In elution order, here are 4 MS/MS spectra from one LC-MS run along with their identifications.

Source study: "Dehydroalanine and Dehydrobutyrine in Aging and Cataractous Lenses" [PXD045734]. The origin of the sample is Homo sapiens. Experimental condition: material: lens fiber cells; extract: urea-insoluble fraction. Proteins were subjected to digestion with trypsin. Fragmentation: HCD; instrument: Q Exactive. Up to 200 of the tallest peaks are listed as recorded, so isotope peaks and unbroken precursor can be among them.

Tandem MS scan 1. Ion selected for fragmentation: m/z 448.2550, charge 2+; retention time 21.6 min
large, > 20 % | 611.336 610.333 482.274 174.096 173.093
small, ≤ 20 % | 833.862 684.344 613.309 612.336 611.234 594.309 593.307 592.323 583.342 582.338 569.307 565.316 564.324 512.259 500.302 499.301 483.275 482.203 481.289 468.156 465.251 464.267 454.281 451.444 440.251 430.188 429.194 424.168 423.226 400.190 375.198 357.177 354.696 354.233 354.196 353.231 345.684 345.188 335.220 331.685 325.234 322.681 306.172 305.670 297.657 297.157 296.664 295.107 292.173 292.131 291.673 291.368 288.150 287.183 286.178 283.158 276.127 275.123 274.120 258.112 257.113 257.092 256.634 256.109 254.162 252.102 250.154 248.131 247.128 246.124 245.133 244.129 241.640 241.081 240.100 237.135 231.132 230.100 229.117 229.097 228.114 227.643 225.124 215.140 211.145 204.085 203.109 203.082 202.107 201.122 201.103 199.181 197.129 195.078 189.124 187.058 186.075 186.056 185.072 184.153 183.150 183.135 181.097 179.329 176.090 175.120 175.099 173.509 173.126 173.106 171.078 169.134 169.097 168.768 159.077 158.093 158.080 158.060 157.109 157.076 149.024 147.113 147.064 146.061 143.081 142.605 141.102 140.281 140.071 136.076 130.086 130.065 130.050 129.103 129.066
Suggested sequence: RPVEQPLG
Reliability: good
Modifications: none | Chemical formula: C39H66N12O12 | Share of listed intensity explained: 59% | Stretches of unproven order: R1-P2, L7-G8
Peak assignments: 189.124 is y2, 286.178 is y3, 254.162 is b2, 353.231 is b3, 482.274 is b4, 241.640 is b4 2+, 610.333 is b5, 305.670 is b5 2+, 354.196 is b6 2+, 237.135 is b2-NH3, 335.220 is b3-H2O, 464.267 is b4-H2O, 465.251 is b4-NH3, 592.323 is b5-H2O, 593.307 is b5-NH3, 296.664 is b5-H2O 2+, 297.157 is b5-NH3 2+, 345.188 is b6-H2O 2+, 345.684 is b6-NH3 2+, 325.234 is a3, 454.281 is a4, 582.338 is a5, 169.134 is internal-PV-CO, 183.150 is internal-PL-CO, 197.129 is internal-PV, 201.122 is internal-VE-CO, 211.145 is internal-PL, 229.117 is internal-VE, 357.177 is internal-VEQ, 184.153 is internal-PL-CO iso1, 287.183 is y3 iso1, 297.657 is b5-NH3 2+ iso1, 306.172 is b5 2+ iso1, 354.233 is b3 iso1, 354.696 is b6 2+ iso1, 483.275 is b4 iso1, 583.342 is a5 iso1, 594.309 is b5-NH3 iso1, 611.336 is b5 iso1, 612.336 is b5 iso2

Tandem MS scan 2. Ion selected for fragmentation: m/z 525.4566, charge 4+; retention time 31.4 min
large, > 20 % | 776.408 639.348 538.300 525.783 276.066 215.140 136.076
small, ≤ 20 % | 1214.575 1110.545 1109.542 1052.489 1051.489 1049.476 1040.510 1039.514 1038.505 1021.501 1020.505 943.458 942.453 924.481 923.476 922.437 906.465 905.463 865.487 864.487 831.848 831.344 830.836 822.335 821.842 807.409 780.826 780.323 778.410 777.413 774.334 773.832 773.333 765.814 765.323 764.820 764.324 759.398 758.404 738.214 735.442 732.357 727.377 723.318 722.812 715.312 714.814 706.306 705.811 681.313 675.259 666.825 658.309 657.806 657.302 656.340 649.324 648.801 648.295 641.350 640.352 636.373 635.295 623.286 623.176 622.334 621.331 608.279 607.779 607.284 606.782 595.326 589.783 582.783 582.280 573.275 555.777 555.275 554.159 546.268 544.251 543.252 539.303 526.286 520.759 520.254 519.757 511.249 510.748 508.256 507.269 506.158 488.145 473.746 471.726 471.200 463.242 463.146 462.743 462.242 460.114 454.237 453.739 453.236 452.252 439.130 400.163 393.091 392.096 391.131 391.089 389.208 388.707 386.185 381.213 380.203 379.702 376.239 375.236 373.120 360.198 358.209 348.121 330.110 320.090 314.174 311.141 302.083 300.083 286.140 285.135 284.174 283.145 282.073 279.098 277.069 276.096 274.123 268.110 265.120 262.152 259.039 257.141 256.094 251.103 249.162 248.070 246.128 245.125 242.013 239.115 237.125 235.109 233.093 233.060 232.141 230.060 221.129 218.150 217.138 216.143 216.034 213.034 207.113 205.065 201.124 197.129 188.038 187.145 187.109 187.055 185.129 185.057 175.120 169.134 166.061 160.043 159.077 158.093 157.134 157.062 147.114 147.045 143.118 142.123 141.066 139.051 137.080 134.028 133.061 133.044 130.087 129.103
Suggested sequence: YDC(+57.02)DC(+57.02)DC(+57.02)ADFHTYLSR picked at isotope +1
Reliability: good
Modifications: carbamidomethylation on C3, carbamidomethylation on C5 and carbamidomethylation on C7 | Chemical formula: C86H120N24O32S3 | Share of listed intensity explained: 52% | Stretches of unproven order: Y1-D2, C5-D6
Peak assignments: 175.120 is y1, 262.152 is y2, 375.236 is y3, 538.300 is y4, 639.348 is y5, 776.408 is y6, 388.707 is y6 2+, 923.476 is y7, 462.242 is y7 2+, 1038.505 is y8, 519.757 is y8 2+, 1109.542 is y9, 555.275 is y9 2+, 635.295 is y10 2+, 279.098 is b2, 439.130 is b3, 554.159 is b4, 158.093 is y1-NH3, 245.125 is y2-NH3, 358.209 is y3-NH3, 758.404 is y6-H2O, 379.702 is y6-H2O 2+, 905.463 is y7-H2O, 453.236 is y7-H2O 2+, 510.748 is y8-H2O 2+, 546.268 is y9-H2O 2+, 251.103 is a2, 201.124 is internal-LS, 237.125 is internal-TY-CO, 239.115 is internal-HT, 248.070 is internal-DC(+57.02)-CO, 257.141 is internal-FH-CO, 265.120 is internal-TY, 276.066 is internal-DC(+57.02), 285.135 is internal-FH, 386.185 is internal-FHT, 400.163 is internal-DFH, 471.200 is internal-ADFH, 133.044 is imm C(cam), 136.076 is imm Y, 137.080 is imm Y iso1, 277.069 is internal-DC(+57.02) iso1, 286.140 is internal-FH iso1, 376.239 is y3 iso1, 380.203 is y6-H2O 2+ iso1, 389.208 is y6 2+ iso1, 453.739 is y7-H2O 2+ iso1, 454.237 is y7-H2O 2+ iso2, 462.743 is y7 2+ iso1, 463.242 is y7 2+ iso2, 511.249 is y8-H2O 2+ iso1, 520.254 is y8 2+ iso1, 520.759 is y8 2+ iso2, 539.303 is y4 iso1, 555.777 is y9 2+ iso1, 640.352 is y5 iso1, 641.350 is y5 iso2, 777.413 is y6 iso1, 778.410 is y6 iso2, 906.465 is y7-H2O iso1, 924.481 is y7 iso1, 1039.514 is y8 iso1, 1040.510 is y8 iso2, 1110.545 is y9 iso1

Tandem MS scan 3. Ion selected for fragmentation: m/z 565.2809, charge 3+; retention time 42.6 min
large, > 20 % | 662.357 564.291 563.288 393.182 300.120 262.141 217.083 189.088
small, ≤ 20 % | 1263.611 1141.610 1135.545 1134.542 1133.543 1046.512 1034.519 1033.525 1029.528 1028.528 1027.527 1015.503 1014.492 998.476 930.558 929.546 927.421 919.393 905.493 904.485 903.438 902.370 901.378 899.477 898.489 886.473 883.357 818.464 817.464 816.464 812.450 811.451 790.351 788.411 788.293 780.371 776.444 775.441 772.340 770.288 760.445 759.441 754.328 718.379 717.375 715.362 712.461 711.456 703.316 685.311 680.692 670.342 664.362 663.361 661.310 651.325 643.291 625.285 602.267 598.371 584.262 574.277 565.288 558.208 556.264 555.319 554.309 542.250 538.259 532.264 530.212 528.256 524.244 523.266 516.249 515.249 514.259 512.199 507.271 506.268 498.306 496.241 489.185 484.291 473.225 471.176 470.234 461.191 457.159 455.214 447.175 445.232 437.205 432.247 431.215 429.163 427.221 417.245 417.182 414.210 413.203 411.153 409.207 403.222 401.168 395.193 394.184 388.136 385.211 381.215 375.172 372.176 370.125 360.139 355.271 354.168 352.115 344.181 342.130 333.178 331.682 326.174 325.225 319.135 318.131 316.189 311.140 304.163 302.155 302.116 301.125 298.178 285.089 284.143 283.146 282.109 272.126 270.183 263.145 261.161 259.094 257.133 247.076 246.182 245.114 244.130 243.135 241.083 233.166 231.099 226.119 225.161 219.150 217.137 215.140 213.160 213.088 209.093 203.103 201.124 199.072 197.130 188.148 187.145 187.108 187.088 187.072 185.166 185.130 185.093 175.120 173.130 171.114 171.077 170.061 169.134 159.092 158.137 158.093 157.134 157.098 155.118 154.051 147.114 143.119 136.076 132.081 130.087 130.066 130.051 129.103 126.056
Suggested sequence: SETITEEELVGLMN(+0.98)K
Reliability: firm
Modifications: deamidation on N14 | Chemical formula: C71H120N16O29S | Share of listed intensity explained: 63% | Stretches of unproven order: S1-E2
Peak assignments: 147.114 is y1, 262.141 is y2, 393.182 is y3, 506.268 is y4, 563.288 is y5, 662.357 is y6, 331.682 is y6 2+, 775.441 is y7, 904.485 is y8, 1033.525 is y9, 1263.611 is y11, 217.083 is b2, 318.131 is b3, 431.215 is b4, 532.264 is b5, 661.310 is b6, 790.351 is b7, 919.393 is b8, 129.103 is y1-H2O, 130.087 is y1-NH3, 244.130 is y2-H2O, 245.114 is y2-NH3, 375.172 is y3-H2O, 886.473 is y8-H2O, 199.072 is b2-H2O, 300.120 is b3-H2O, 413.203 is b4-H2O, 514.259 is b5-H2O, 643.291 is b6-H2O, 772.340 is b7-H2O, 901.378 is b8-H2O, 189.088 is a2, 403.222 is a4, 143.119 is internal-GL-CO, 157.098 is internal-VG, 171.114 is internal-GL, 185.166 is internal-LV-CO, 187.145 is internal-TI-CO, 197.130 is internal-TI-H2O, 203.103 is internal-ET-CO, 213.088 is internal-ET-H2O, 213.160 is internal-LV, 215.140 is internal-TI, 231.099 is internal-ET, 241.083 is internal-EE-H2O, 243.135 is internal-EL, 247.076 is internal-MN(+0.98), 259.094 is internal-EE, 270.183 is internal-LVG, 298.178 is internal-TIT-H2O, 302.155 is internal-GLM, 316.189 is internal-TIT, 326.174 is internal-ETI-H2O, 342.130 is internal-TEE-H2O, 344.181 is internal-ETI, 354.168 is internal-EEL-H2O, 360.139 is internal-TEE, 370.125 is internal-EEE-H2O, 372.176 is internal-EEL, 388.136 is internal-EEE, 417.182 is internal-GLMN(+0.98), 445.232 is internal-ETIT, 473.225 is internal-ITEE, 489.185 is internal-TEEE, 188.148 is internal-TI-CO iso1, 263.145 is y2 iso1, 301.125 is b3-H2O iso1, 319.135 is b3 iso1, 394.184 is y3 iso1, 414.210 is b4-H2O iso1, 507.271 is y4 iso1, 564.291 is y5 iso1, 663.361 is y6 iso1, 664.362 is y6 iso2, 776.444 is y7 iso1, 905.493 is y8 iso1

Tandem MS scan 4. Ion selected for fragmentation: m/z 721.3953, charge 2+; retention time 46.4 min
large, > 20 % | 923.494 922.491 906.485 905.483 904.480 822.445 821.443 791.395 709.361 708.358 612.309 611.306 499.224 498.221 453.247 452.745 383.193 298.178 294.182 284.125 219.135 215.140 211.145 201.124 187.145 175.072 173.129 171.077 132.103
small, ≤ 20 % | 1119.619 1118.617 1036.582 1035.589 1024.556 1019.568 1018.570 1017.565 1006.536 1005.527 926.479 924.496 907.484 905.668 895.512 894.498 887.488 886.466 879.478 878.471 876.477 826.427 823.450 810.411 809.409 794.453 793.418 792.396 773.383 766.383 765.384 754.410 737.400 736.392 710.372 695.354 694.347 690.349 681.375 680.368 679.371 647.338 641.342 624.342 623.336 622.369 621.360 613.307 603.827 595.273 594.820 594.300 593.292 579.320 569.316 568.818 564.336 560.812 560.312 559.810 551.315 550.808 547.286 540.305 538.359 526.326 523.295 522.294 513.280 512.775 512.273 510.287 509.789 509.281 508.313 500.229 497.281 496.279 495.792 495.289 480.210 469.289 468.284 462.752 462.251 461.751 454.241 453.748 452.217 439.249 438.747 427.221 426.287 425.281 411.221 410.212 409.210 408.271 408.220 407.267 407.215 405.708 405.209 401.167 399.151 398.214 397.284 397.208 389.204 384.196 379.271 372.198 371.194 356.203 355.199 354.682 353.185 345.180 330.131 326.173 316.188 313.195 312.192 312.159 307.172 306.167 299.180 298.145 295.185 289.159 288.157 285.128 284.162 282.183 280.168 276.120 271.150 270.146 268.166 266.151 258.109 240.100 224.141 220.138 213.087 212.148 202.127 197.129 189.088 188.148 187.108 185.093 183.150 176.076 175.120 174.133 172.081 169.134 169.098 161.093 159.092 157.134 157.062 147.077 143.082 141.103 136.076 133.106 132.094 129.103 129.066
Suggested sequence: IPADVDPLTITSSL
Reliability: firm
Modifications: none | Chemical formula: C64H108N14O23 | Share of listed intensity explained: 61% | Stretches of unproven order: I1-P2
Peak assignments: 132.103 is y1, 219.135 is y2, 306.167 is y3, 407.215 is y4, 211.145 is b2, 282.183 is b3, 397.208 is b4, 496.279 is b5, 611.306 is b6, 708.358 is b7, 821.443 is b8, 922.491 is b9, 201.124 is y2-H2O, 288.157 is y3-H2O, 389.204 is y4-H2O, 593.292 is b6-H2O, 690.349 is b7-H2O, 904.480 is b9-H2O, 1017.565 is b10-H2O, 1118.617 is b11-H2O, 183.150 is a2, 468.284 is a5, 680.368 is a7, 894.498 is a9, 258.109 is internal-TSS-H2O, 276.120 is internal-TSS, 284.125 is internal-PAD, 294.182 is internal-PLT-H2O, 298.178 is internal-TIT-H2O, 312.159 is internal-VDP, 312.192 is internal-PLT, 316.188 is internal-TIT, 326.173 is internal-DPL, 330.131 is internal-DVD, 383.193 is internal-PADV, 401.167 is internal-ADVD, 425.281 is internal-PLTI, 427.221 is internal-DPLT, 498.221 is internal-PADVD, 526.326 is internal-PLTIT, 595.273 is internal-PADVDP, 133.106 is y1 iso1, 202.127 is y2-H2O iso1, 212.148 is b2 iso1, 220.138 is y2 iso1, 285.128 is internal-PAD iso1, 289.159 is y3-H2O iso1, 295.185 is internal-PLT-H2O iso1, 299.180 is internal-TIT-H2O iso1, 307.172 is y3 iso1, 313.195 is internal-PLT iso1, 384.196 is internal-PADV iso1, 398.214 is b4 iso1, 408.220 is y4 iso1, 426.287 is internal-PLTI iso1, 469.289 is a5 iso1, 497.281 is b5 iso1, 499.224 is internal-PADVD iso1, 500.229 is internal-PADVD iso2, 594.300 is b6-H2O iso1, 612.309 is b6 iso1, 613.307 is b6 iso2, 681.375 is a7 iso1, 709.361 is b7 iso1, 822.445 is b8 iso1, 823.450 is b8 iso2, 905.483 is b9-H2O iso1, 906.485 is b9-H2O iso2, 907.484 is b9-H2O iso3, 923.494 is b9 iso1, 924.496 is b9 iso2, 1018.570 is b10-H2O iso1, 1019.568 is b10-H2O iso2